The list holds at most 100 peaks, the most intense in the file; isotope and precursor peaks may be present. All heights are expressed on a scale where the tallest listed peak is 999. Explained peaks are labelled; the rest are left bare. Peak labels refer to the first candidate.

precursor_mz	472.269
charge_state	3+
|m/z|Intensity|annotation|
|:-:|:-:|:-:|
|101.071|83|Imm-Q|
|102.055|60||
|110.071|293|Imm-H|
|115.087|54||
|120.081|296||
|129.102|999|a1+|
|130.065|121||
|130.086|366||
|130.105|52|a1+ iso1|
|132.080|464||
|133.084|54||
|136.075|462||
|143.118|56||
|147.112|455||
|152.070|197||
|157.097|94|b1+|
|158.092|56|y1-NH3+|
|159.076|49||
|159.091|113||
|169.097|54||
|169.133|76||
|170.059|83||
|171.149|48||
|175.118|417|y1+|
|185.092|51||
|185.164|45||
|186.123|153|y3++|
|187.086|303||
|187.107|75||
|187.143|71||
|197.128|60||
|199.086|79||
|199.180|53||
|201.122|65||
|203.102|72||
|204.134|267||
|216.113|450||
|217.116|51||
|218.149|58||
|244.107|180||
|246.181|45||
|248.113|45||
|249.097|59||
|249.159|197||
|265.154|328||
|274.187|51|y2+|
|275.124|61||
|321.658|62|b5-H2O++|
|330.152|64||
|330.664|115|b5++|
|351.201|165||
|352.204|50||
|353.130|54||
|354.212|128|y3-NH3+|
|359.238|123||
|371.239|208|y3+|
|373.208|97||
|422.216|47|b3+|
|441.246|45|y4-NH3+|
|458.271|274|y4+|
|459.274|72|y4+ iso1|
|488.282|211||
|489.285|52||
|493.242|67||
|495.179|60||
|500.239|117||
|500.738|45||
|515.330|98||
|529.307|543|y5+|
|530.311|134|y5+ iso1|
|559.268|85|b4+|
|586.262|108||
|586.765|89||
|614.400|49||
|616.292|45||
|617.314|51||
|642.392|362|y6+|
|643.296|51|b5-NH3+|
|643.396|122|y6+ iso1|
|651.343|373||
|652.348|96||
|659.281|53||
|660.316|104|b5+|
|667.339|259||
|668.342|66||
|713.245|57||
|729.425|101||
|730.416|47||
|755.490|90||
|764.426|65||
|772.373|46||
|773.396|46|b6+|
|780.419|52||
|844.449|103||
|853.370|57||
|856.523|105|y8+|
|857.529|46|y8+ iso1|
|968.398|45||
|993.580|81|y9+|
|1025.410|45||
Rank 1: [Carbamyl]-IQHHTLLASPVR
Probability: 85%
PTMs: carbamylation on the N-terminus
Theoretical neutral mass: 1413.7841 Da
Share of listed intensity explained: 36%
Cleavages seen: 10 of 11
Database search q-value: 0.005
Protein match: Alpha-2-macroglobulin (A2M, Q7SIH1)
Species: Bos taurus
Neutral mass: 1413.785 Da
Residues the ladder does not order: Q2-H3

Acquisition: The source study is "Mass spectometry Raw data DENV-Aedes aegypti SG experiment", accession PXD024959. Organisms in this study: Aedes aegypti and Dengue virus. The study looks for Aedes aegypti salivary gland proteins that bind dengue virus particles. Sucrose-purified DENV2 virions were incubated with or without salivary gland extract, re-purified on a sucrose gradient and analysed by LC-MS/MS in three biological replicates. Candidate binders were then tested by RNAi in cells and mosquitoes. Digestion of the proteins employed trypsin.